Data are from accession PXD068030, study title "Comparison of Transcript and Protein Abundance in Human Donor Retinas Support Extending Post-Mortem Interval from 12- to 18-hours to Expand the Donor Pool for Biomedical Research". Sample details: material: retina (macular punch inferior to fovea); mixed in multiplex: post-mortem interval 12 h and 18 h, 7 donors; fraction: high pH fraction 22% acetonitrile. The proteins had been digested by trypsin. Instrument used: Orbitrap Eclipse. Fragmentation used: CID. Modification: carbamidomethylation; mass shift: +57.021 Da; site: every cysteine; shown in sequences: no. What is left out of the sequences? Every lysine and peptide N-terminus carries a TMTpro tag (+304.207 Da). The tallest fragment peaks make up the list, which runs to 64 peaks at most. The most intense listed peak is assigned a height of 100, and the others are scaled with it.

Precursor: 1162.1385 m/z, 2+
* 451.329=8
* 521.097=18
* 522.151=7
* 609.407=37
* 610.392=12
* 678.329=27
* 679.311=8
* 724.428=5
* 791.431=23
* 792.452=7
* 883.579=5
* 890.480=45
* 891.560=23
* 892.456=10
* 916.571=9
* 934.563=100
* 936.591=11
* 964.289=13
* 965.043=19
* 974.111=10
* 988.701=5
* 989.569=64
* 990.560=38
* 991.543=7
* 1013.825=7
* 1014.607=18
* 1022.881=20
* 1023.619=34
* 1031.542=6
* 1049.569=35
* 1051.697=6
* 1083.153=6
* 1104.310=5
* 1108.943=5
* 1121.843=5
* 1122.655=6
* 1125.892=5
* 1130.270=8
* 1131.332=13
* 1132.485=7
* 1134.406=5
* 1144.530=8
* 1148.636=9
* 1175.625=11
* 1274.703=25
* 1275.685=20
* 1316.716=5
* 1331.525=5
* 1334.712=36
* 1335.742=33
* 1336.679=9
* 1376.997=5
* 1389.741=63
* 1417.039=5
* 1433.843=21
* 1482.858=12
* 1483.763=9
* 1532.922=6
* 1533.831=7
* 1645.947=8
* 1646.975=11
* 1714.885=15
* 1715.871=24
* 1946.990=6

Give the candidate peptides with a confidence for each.
1. EEDLVVWVDPLDGTK - 99%

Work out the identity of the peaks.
{"y1": 451.329, "y3": 609.407, "b3": 678.329, "y4": 724.428, "b4": 791.431, "b5": 890.480, "y6-H2O": 916.571, "y6": 934.563, "b6": 989.569, "b6 isotope": 990.560, "y7-H2O": 1031.542, "y7": 1049.569, "y8": 1148.636, "b7": 1175.625, "b8": 1274.703, "b8 isotope": 1275.685, "y9-H2O": 1316.716, "y9": 1334.712, "b9": 1389.741, "y10": 1433.843, "y11": 1532.922, "y12": 1645.947, "y12 isotope": 1646.975, "b12": 1714.885, "b12 isotope": 1715.871}